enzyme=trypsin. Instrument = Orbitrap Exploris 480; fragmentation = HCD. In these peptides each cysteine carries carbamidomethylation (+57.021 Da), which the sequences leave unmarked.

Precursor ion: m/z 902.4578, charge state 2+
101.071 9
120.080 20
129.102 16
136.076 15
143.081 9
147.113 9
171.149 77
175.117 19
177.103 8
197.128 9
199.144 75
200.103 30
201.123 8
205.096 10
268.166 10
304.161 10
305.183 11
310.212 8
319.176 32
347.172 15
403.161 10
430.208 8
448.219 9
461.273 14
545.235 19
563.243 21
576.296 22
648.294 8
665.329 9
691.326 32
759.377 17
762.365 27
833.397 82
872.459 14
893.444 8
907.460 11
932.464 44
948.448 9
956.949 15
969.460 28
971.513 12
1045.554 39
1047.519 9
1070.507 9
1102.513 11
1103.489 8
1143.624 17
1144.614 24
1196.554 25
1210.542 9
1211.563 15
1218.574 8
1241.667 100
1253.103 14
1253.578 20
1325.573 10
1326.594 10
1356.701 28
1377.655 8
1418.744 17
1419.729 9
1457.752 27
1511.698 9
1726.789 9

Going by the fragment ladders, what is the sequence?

The precursor appears at m/z 902.4578 with charge 2+; its neutral mass is 1802.901 Da.

y ions in order from the C-terminus, measured from water plus a proton (19.018):
y1 147.113: +128.095 = K
y3 305.183: +158.070 = possibly A + S, or G + T
y ion 461.273: +156.090 = possibly R, or G + V
y ion 576.296: +115.023 = D
y ion 691.326: +115.030 = tentatively D
y ion 762.365: +71.039 = A
y ion 833.397: +71.032 = A
y ion 932.464: +99.067 = V
y ion 1045.554: +113.090 = L/I
y ion 1144.614: +99.060 = V
y ion 1241.667: +97.053 = P
y ion 1356.701: +115.034 = D
y ion 1457.752: +101.051 = T
Subtract the last y ion from the whole peptide (MH+): 346.16 = an unassigned stretch

b series | from N-terminus | start H+ (1.007):
b2 143.081: +142.074 = tentatively A + A
b3 200.103: +57.022 = G
b4 347.172: +147.069 = F
b5 448.219: +101.047 = T
b6 563.243: +115.024 = D
b8 759.377: +196.134 = possibly P + V
b9 872.459: +113.082 = L/I
b10 971.513: +99.054 = V

So far the sequence reads (142.074 Da)GFTDPVLVAA(115.030 Da)D(156.090 Da)(158.070 Da)K, with masses in place of the unread parts. Each L may be isoleucine.

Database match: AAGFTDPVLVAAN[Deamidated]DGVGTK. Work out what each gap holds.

- AA: calculated 142.074, observed 142.074
- N[Deamidated]: calculated 115.027, observed 115.030
- GV: calculated 156.090, observed 156.090
- GT: calculated 158.069, observed 158.070
Peptide mass: 1802.905 Da (calculated).

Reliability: 99%
Peak assignments: 1241.667 (y13); 833.397 (y9); 932.464 (y10); 1045.554 (y11); 319.176 (a4); 691.326 (y7); 200.103 (b3); 1356.701 (y14); 762.365 (y8); 1457.752 (y15); 1144.614 (y12); 576.296 (y6); 563.243 (b6); 120.080 (immonium F); 545.235 (b6-H2O); 759.377 (b8); 129.102 (y1-H2O); 347.172 (b4); 872.459 (b9); 461.273 (y5); 971.513 (b10); 305.183 (y3); 205.096 (int GF); 448.219 (b5); 197.128 (int PV); 147.113 (y1); 143.081 (b2); 310.212 (int PVL); 430.208 (b5-H2O); 893.444 (p-H2O++); 177.103 (int GF-CO)